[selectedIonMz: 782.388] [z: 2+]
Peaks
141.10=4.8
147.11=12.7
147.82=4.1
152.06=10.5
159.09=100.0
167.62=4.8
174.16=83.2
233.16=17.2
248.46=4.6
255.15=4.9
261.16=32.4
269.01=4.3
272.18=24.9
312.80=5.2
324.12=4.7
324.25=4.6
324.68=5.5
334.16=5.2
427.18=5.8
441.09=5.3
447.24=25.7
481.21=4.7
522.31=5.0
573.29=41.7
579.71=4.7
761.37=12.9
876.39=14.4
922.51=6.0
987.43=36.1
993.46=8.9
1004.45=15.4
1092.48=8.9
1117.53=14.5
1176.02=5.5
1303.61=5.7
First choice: LFWIQDSTPDVDK
Confidence: 0.99
Calculated mass: 1562.7617 Da
Intensity explained: 61%
Protein match: Proteasomal ubiquitin receptor ADRM1 homolog (rpn-13, Q09289)
Position in protein: 106-118
Matched peaks: 147.11 (y1), 159.09 (immonium W), 233.16 (a2), 261.16 (b2), 334.16 (internal FW), 427.18 (internal PDVD), 447.24 (b3), 573.29 (y5), 761.37 (y7), 876.39 (y8), 987.43 (y9-NH3), 1004.45 (y9), 1117.53 (y10), 1303.61 (y11)

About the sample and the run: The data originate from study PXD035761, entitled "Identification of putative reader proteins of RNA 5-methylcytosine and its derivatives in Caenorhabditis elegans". Biological source: Caenorhabditis elegans. Sample details: material: whole worm lysate, RNA bait pulldown; time: gravid adult; medium: NGM plates with E. coli HB101. The proteins underwent trypsin digestion. The mass spectrometer was Q Exactive. The peak lists were processed by MaxQuant, which moves fragments of known charge to their 1+ m/z.